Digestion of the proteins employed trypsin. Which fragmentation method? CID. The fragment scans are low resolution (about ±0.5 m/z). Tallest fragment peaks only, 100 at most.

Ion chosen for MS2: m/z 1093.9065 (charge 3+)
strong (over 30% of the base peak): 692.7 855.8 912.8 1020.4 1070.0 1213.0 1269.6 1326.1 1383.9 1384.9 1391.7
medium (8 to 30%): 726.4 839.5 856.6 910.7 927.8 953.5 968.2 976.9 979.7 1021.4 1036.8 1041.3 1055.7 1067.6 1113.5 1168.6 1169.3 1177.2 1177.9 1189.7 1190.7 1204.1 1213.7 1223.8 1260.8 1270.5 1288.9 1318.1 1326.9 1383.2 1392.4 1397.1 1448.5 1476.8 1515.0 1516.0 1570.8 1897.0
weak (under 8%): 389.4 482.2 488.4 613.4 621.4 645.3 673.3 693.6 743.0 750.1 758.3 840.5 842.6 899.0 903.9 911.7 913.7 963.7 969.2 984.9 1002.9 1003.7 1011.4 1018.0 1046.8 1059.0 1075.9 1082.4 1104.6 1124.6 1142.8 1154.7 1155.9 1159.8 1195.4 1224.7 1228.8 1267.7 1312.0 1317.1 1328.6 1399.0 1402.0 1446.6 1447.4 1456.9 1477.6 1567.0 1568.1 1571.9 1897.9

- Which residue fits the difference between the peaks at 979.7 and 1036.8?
  The gap equals 57.1 and corresponds to glycine (G), which has a residue mass of 57.0.

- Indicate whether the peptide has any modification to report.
  Nope.

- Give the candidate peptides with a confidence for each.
  DNVGIMILAQSVSQNPNDPHLGHALAVVGNAK
ID confidence: confident, 99%

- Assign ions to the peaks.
  y4 389.4; y5 488.4; y9 842.6; y10 979.7; y11 1036.8; y14 1383.9; y14++ 692.7; y15++ 750.1; y17++ 855.8; y18++ 912.8; y19++ 976.9; y20++ 1020.4; y21++ 1070.0; y23++ 1177.2; y24++ 1213.0; y25++ 1269.6; y26++ 1326.1; y27++ 1391.7; y29++ 1476.8; b13 1328.6; b14 1456.9; b15 1570.8; b18 1897.0; b27++ 1397.1; b5-NH3 482.2; b7-NH3 726.4; b8-NH3 839.5; b11-H2O 1124.6; b12-H2O 1223.8; a12 1213.7; y27+++ or b9 927.8; b10 or y31+++ 1055.7; y22++ or b21-H2O++ 1113.5; y23-NH3++ or y23-H2O++ 1168.6; y24-NH3++ or y24-H2O++ 1204.1; b8-NH3 isotope 840.5; b12-H2O isotope 1224.7; y14 isotope 1384.9; b15 isotope 1571.9; b18 isotope 1897.9

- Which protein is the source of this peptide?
  Staphopain B (sspB, P0C1S6), residues 318 to 349; number of other genes with the same peptide: 2.